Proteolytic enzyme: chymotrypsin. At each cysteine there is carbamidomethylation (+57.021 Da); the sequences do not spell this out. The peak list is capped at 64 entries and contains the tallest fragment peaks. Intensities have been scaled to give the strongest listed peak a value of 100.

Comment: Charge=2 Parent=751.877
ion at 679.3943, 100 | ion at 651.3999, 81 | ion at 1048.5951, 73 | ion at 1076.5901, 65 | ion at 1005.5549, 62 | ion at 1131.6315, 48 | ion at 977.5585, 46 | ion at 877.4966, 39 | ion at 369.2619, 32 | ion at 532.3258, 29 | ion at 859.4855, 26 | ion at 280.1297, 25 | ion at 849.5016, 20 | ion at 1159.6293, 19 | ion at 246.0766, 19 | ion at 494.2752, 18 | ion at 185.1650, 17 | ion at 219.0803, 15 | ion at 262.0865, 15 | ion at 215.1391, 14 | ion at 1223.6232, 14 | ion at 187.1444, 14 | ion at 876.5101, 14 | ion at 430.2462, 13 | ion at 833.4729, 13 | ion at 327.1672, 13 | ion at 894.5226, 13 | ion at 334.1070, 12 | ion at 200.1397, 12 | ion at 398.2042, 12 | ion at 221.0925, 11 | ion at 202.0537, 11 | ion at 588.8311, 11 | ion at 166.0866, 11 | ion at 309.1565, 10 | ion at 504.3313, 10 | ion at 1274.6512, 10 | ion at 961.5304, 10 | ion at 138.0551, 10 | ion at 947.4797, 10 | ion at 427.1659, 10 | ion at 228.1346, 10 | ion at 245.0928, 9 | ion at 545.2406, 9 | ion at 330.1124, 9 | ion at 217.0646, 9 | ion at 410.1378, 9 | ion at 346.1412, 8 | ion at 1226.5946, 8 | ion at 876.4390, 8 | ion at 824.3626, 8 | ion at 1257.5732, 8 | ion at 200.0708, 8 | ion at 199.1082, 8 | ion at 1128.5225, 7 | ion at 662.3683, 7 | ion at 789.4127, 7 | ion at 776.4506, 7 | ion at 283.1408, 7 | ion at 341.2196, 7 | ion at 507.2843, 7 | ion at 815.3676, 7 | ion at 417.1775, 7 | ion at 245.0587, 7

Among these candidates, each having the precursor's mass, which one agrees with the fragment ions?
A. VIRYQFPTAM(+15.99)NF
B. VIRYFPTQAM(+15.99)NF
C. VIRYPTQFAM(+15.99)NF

The answer is B, VIRYFPTQAM(+15.99)NF. Matching b and y ions: 8 for A, 12 for B and 8 for C.

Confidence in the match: confident
Labelled peaks: y1 = 166.0866, a2 = 185.1650, int. PT = 199.1082, int. AM(+15.99) = 219.0803, int. M(+15.99)N = 262.0865, y2 = 280.1297, int. PTQ-H2O = 309.1565, int. PTQ = 327.1672, b3 = 369.2619, int. PTQA = 398.2042, y3-NH3 = 410.1378, y3 = 427.1659, b7-H2O^2+ = 430.2462, b8-H2O^2+ = 494.2752, a4 = 504.3313, b4 = 532.3258, int. PTQAM(+15.99) = 545.2406, a5 = 651.3999, b5-NH3 = 662.3683, b5 = 679.3943, b6 = 776.4506, y7 = 824.3626, a7 = 849.5016, b7-H2O = 859.4855, b7 = 877.4966, a8 = 977.5585, b8 = 1005.5549, a9 = 1048.5951, b9 = 1076.5901, b10-CH4SO = 1159.6293, b10 = 1223.6232, y10-CH4SO = 1226.5946